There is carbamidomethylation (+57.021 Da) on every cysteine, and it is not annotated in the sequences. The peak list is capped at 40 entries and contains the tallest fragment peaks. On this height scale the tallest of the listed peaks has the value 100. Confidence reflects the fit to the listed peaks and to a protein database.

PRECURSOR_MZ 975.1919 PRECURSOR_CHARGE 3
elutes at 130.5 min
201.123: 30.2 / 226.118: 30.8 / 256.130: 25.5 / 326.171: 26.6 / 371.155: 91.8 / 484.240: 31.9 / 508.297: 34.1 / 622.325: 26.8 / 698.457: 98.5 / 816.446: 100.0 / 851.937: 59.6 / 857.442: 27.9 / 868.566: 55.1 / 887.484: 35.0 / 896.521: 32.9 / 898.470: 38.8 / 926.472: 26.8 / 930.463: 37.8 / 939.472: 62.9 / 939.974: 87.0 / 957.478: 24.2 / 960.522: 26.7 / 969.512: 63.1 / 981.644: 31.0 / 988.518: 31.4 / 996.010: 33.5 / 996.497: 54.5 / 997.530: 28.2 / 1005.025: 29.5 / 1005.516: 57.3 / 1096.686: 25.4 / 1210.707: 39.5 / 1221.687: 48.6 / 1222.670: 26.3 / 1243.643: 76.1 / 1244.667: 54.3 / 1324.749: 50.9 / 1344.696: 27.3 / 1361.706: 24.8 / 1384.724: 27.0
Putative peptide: RIEEVVGIPIDMVSTGPDRDETILLR [0.60] or other [0.40]
Assigned peaks: 256.130 b4-NH3²⁺, 508.297 y8²⁺, 851.937 y15²⁺, 896.521 b8, 957.478 y17-NH3²⁺, 969.512 parent-NH3³⁺, 1005.516 y18-H2O²⁺, 1221.687 b11

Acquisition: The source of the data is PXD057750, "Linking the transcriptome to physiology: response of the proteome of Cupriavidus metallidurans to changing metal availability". Taxon: Cupriavidus metallidurans CH34. Conditions of this sample: medium: Tris-buffered mineral salt medium with sodium gluconate. The proteins had been digested by trypsin. For these measurements the instrument was Orbitrap Exploris 480 and fragmentation was done by HCD.